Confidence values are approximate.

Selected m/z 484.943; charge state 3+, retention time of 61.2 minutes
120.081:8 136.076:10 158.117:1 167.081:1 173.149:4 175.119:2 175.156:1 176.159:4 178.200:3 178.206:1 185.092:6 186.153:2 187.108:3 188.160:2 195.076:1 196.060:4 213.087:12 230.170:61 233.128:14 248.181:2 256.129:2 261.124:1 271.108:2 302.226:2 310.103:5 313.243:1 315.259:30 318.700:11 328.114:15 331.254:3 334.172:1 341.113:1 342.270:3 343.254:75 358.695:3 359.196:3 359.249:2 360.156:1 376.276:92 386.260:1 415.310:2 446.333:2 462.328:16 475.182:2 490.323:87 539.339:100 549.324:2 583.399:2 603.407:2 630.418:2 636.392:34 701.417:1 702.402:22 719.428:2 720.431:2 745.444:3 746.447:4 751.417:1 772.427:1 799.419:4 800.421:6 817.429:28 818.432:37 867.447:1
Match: [TMT6plex]-LFPDDPYK[TMT6plex] (prob. 99%)
Molecular formula: C64[13C]8H107N11[15N]2O18; Explained intensity: 83%; Protein's organism: Mus musculus; Measured neutral mass: 1451.807 Da
Fragment annotation:
376.28: y1
539.34: y2
636.39: y3
318.70: y3²⁺
751.42: y4
343.25: b1
490.32: b2
702.40: b4
817.43: b5
359.25: y1-NH3
799.42: b5-H2O
315.26: a1
462.33: a2
185.09: internal PD-CO
213.09: internal PD
233.13: internal PY-CO
261.12: internal PY
328.11: internal PDD
360.16: internal FPD
475.18: internal FPDD
120.08: Imm-F
136.08: Imm-Y
230.17: intact tag

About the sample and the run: Sample source (organism): Mus musculus. Conditions of this sample: run type: fraction series; material: liver; genotype: Hlcs floxed; time: 24 h fasted; tmt mix: eGFP-injected control and iCre-injected Hlcs liver knockout; fraction: 7. Cleavage enzyme: trypsin. Spectra were recorded on Orbitrap Fusion Lumos using HCD fragmentation.